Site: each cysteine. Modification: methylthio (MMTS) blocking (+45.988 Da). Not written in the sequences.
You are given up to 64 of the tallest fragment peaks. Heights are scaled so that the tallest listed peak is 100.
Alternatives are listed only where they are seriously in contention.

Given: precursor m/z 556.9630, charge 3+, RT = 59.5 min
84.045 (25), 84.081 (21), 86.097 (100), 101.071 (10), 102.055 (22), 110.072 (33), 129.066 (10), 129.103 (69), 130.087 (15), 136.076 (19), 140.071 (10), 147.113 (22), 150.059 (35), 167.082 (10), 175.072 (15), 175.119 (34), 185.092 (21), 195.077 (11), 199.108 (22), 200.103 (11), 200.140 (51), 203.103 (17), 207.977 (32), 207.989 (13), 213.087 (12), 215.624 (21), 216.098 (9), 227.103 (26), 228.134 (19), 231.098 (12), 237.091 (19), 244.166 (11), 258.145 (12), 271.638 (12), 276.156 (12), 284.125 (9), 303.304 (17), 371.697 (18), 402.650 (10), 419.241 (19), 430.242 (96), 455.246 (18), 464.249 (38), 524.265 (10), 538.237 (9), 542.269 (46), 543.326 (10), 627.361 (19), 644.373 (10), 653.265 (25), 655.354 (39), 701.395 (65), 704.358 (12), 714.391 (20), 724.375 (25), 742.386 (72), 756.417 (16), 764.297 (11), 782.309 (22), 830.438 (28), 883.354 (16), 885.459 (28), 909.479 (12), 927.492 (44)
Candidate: RQEQLSPEGTLPASR
ID confidence: 99%
Alternative assignments: n/a
Modifications: none; Monoisotopic mass: 1667.8591 Da; Precursor mass error: +4.8 ppm; Bond coverage: 9 of 14; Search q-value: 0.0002; Stretches of unproven order: R1-Q4, P12-S14
Explained peaks:
84.05	immonium E-H2O
86.10	immonium L/I
101.07	immonium Q
102.06	immonium E
167.08	int(SP-H2O)
175.12	y1
185.09	int(SP)
199.11	int(PE-CO)
215.62	y4²⁺
227.10	int(PE)
271.64	b4²⁺
284.13	int(PEG)
371.70	b6²⁺
430.24	y4
455.25	y9-H2O²⁺
464.25	y9²⁺
542.27	b4
543.33	y5
627.36	a5
644.37	y6
655.35	b5
701.40	y7
714.39	a6
724.38	b6-H2O
742.39	b6
830.44	y8
909.48	y9-H2O
927.49	y9

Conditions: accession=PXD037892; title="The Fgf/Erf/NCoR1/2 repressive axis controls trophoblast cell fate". Sample from Mus musculus. Recorded for this sample: strain: TSGFP trophoblast stem cell line; material: trophoblast stem cells; genotype: Tbl1x-3xFlag overexpression; treatment: PD0325901; dose: 3 µM; extract: anti-FLAG co-immunoprecipitation of nuclear extract, on-bead digest; method: Q Exactive HF. Digest: trypsin. Fragment ions were generated by HCD.